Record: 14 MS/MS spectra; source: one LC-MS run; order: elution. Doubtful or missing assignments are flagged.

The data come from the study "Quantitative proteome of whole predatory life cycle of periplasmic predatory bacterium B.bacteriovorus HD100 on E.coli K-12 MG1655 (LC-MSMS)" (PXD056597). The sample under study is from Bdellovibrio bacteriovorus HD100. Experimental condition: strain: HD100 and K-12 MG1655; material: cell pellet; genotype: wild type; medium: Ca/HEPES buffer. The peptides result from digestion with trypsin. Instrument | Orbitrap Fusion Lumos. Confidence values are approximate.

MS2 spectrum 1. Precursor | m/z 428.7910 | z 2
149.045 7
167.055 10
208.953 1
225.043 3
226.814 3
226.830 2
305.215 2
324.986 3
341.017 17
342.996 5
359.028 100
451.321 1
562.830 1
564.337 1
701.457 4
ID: unknown
Precursor neutral mass: 855.567 Da

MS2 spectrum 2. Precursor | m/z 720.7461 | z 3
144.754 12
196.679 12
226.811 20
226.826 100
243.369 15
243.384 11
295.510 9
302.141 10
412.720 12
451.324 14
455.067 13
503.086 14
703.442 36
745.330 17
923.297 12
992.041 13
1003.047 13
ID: not identified
Precursor neutral mass: 2159.216 Da

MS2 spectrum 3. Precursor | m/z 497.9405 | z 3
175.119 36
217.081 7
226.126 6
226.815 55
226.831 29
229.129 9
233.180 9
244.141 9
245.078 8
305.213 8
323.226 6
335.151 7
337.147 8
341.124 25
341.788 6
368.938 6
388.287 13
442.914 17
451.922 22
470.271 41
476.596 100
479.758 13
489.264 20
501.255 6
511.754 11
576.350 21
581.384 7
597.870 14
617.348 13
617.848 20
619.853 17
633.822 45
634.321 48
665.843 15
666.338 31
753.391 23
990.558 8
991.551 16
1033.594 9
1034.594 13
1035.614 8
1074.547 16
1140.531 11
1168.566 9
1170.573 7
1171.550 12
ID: not identified
Precursor neutral mass: 1490.800 Da

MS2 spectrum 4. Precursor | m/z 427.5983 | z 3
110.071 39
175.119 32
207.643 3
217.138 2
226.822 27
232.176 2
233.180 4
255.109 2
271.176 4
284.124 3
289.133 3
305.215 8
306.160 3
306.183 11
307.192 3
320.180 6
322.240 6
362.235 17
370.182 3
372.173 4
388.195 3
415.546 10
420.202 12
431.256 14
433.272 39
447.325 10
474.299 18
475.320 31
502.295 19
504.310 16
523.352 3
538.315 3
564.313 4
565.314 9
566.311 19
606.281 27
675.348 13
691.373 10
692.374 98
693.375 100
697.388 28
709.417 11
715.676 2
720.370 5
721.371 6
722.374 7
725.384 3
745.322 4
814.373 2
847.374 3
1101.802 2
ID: unassigned
Precursor neutral mass: 1279.773 Da

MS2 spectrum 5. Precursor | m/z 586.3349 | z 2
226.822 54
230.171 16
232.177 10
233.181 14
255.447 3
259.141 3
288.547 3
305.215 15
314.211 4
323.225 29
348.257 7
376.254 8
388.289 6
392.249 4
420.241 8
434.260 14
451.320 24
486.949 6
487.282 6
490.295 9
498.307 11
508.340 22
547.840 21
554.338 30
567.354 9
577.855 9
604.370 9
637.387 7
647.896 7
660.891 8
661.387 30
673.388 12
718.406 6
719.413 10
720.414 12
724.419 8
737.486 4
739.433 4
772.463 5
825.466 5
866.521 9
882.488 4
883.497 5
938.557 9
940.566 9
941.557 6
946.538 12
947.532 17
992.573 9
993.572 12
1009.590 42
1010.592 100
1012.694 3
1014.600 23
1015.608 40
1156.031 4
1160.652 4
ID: unassigned
Precursor neutral mass: 1170.655 Da

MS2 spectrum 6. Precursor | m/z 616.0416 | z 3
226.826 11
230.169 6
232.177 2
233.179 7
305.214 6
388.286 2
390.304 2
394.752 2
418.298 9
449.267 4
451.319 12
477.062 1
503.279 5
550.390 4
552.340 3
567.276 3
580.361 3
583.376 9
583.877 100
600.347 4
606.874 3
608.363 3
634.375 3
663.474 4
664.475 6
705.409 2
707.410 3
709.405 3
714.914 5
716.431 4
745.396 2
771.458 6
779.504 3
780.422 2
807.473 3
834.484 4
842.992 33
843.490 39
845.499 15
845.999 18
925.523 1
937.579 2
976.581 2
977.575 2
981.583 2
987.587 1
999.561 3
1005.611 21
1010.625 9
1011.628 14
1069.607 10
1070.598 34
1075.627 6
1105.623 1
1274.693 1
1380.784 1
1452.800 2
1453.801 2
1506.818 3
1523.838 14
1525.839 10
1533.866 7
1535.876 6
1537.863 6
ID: [+304.2071]-LSEAK[+304.2071]EEK[+304.2071] (90%)
Matched intensity: 9%
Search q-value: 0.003
Protein's organism: Bdellovibrio bacteriovorus
Precursor neutral mass: 1845.103 Da
Fragment ions: intact tag (305.214); a1 (390.304); b1 (418.298); y1 (451.319); y2 (580.361); y5^2 (606.874); b3 (634.375); b4 (705.409); y3 (709.405); y7^2 (714.914)

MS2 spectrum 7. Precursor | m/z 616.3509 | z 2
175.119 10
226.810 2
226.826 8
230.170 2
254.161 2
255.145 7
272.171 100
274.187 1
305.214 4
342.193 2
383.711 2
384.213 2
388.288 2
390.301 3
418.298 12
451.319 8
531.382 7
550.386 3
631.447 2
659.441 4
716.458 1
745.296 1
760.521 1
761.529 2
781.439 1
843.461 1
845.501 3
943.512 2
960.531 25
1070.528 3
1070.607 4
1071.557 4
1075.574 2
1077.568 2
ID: [+304.2071]-LLQGEDPR (95%)
Matched intensity: 78%
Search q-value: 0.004
Protein's organism: Bdellovibrio bacteriovorus
Precursor neutral mass: 1230.687 Da
Fragment ions: y1 (175.119); y2-18 (254.161); y2-17 (255.145); y2 (272.171); intact tag (305.214); a1 (390.301); b1 (418.298); b2 (531.382); a3 (631.447); b3 (659.441); b4 (716.458); b5 (845.501); b6-17 (943.512); b6 (960.531)

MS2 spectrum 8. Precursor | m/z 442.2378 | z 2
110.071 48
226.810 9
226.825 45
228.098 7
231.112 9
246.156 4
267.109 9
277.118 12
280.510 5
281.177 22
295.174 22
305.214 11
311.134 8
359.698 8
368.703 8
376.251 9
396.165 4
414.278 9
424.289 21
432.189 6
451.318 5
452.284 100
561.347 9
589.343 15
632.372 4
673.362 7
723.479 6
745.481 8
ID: unidentified
Precursor neutral mass: 882.461 Da

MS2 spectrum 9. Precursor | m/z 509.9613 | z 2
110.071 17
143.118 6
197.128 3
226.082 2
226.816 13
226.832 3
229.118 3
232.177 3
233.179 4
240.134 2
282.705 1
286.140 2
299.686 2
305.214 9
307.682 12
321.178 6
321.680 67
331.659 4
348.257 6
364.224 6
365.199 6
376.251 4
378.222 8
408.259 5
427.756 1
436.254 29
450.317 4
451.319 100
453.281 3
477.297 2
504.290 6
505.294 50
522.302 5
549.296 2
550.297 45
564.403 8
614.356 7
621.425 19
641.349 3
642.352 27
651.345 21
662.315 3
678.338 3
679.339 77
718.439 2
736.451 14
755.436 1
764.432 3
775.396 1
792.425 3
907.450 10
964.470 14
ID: no reliable match
Precursor neutral mass: 1017.908 Da

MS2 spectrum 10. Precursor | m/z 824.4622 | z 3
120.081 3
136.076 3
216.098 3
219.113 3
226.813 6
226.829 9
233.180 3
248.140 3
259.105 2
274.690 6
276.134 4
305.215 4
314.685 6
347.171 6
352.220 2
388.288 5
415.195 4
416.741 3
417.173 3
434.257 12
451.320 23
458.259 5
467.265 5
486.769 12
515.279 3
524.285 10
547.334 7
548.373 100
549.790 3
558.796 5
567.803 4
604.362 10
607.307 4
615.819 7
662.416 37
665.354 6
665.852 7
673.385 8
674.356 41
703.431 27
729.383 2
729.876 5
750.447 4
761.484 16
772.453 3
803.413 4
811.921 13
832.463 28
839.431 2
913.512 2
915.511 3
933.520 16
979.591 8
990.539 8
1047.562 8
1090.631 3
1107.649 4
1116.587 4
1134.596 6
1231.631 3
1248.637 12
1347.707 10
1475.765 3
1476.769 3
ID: no reliable match
Precursor neutral mass: 2470.365 Da

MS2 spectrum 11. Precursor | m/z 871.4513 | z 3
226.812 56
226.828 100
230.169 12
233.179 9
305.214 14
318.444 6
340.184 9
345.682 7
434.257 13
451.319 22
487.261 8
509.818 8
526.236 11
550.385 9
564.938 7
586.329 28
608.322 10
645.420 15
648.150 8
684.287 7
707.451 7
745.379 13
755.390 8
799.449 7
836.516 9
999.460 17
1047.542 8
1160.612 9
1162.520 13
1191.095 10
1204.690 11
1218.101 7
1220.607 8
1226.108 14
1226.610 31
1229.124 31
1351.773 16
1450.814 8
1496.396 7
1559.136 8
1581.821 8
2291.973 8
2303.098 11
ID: [+304.2071]-ESSFDEYVFGEK[+304.2071]PLNSR (98%)
Matched intensity: 23%
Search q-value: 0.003
Protein's organism: Bdellovibrio bacteriovorus
Precursor neutral mass: 2611.332 Da
Fragment ions: intact tag (305.214); b1 (434.257); y6^2 (509.818); y5 (586.329); b3 (608.322); b4 (755.390); b6 (999.460); b7 (1162.520); y8 (1204.690); y9 (1351.773); y10 (1450.814)

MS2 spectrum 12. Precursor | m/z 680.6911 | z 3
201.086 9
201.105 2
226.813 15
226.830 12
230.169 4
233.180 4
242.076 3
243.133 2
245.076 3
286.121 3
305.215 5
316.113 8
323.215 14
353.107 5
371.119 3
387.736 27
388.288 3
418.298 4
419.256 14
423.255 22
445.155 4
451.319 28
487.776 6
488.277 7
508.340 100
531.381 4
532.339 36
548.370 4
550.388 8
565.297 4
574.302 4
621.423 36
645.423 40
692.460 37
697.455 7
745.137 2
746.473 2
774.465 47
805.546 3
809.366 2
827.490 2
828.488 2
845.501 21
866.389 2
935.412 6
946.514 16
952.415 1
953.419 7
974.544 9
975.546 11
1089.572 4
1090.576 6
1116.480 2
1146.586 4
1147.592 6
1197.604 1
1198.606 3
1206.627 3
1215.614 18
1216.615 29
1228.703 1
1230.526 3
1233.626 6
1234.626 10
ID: [+304.2071]-MEEDGSYNIFVK[+304.2071] (90%)
Matched intensity: 10%
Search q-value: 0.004
Protein's organism: Bdellovibrio bacteriovorus
Precursor neutral mass: 2039.051 Da
Fragment ions: intact tag (305.215); y1 (451.319); y2 (550.388); b2 (565.297); y3 (697.455); b4 (809.366); b5 (866.389); b6-18 (935.412); b6 (953.419); b7 (1116.480); b8 (1230.526)

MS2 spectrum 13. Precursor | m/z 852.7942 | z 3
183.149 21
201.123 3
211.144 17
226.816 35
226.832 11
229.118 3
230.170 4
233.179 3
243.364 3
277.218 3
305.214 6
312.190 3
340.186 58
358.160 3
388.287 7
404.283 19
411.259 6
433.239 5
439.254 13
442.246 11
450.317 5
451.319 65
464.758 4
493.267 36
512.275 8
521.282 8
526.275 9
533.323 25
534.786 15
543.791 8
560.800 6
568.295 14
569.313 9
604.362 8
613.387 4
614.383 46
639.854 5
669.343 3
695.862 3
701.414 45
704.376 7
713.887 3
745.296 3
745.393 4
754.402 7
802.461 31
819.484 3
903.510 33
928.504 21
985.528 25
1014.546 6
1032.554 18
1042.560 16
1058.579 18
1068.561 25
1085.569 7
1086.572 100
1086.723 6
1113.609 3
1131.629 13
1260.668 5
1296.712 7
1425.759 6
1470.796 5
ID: not identified
Precursor neutral mass: 2555.361 Da

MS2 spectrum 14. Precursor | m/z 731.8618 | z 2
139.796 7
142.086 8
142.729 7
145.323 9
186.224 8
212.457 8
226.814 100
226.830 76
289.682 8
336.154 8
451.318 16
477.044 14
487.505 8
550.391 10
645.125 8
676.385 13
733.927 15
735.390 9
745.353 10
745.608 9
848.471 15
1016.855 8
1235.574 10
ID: no reliable match
Precursor neutral mass: 1461.709 Da